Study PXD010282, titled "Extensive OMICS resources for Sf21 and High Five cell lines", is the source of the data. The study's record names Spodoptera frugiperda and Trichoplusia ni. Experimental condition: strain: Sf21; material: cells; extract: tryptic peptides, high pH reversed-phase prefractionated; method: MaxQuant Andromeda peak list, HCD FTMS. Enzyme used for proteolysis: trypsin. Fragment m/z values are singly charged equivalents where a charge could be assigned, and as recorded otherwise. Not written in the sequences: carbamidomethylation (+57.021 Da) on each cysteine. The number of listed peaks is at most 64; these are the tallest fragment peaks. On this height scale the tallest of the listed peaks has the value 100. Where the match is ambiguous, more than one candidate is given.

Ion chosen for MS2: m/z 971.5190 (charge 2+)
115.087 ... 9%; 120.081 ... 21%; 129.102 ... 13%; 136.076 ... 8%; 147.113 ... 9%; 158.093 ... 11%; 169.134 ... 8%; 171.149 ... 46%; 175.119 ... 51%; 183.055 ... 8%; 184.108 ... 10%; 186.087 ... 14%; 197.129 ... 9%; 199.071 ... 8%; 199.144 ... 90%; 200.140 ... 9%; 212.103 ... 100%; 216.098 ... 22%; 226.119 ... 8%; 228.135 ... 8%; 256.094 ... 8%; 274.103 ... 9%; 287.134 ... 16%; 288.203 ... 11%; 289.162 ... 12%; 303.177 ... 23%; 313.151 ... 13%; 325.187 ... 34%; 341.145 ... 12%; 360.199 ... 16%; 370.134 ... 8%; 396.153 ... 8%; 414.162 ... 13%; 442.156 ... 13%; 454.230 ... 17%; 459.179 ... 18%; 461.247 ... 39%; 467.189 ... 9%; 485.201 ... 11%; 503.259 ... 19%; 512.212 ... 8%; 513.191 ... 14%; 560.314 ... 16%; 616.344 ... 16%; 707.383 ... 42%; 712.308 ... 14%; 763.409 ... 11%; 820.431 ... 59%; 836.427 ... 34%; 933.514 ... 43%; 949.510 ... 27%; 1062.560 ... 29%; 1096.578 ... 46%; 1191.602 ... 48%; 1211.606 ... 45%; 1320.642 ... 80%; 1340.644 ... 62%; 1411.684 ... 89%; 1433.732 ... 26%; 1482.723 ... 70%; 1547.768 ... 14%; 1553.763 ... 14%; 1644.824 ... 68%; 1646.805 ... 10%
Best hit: VVVPNIEEELGFLAEQR [very strong]
Chemical formula: C87H140N22O28 | Monoisotopic mass: 1941.0207 Da | Mass error: +1.4 ppm | Matched intensity: 43% | Bond coverage: 14 of 16 | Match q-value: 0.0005 | Measured neutral mass: 1941.023 Da | Order taken from the database: A14-E15
Fragment annotation: 120.081 = immonium F | 158.093 = y(1)-NH3 | 171.149 = a(2) | 175.119 = y(1) | 199.144 = b(2) | 303.177 = y(2) | 325.187 = internal PNI | 454.230 = internal PNIE | 503.259 = y(4) | 616.344 = y(5) | 763.409 = y(6) | 820.431 = y(7) | 933.514 = y(8) | 1062.560 = y(9) | 1191.602 = y(10) | 1320.642 = y(11) | 1433.732 = y(12) | 1547.768 = y(13) | 1644.824 = y(14)